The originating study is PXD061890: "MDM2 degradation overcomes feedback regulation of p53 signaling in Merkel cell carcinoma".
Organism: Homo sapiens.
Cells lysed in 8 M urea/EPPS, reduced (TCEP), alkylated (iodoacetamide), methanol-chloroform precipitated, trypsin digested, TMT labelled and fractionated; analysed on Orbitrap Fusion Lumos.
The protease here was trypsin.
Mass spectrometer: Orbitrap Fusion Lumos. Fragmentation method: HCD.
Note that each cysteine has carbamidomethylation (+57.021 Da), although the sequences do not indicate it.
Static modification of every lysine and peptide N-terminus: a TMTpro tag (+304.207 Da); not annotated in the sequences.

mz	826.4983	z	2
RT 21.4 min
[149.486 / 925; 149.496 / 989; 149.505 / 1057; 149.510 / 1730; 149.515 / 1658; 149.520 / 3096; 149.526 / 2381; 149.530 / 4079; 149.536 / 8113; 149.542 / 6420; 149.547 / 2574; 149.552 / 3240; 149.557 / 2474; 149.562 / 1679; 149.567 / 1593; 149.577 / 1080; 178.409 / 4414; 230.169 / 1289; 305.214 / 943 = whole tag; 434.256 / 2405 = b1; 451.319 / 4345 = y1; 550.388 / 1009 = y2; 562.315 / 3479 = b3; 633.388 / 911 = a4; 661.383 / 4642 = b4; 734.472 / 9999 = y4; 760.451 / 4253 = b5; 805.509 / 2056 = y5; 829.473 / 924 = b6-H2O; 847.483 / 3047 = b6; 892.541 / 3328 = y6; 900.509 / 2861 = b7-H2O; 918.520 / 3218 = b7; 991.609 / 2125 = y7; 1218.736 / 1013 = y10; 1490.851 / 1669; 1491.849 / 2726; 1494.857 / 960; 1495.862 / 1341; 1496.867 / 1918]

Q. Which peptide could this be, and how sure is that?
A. EGAVVSAPSVK
Posterior probability: 99%
Lower-ranked matches: none close

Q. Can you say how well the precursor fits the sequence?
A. The theoretical value, m/z 826.4974, yields a relative error of +1.1 ppm.

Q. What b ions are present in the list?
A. b1, b3, b4, b5, b6 and b7.

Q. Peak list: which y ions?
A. y1, y2, y4, y5, y6, y7 and y10.

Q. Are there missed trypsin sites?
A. None present.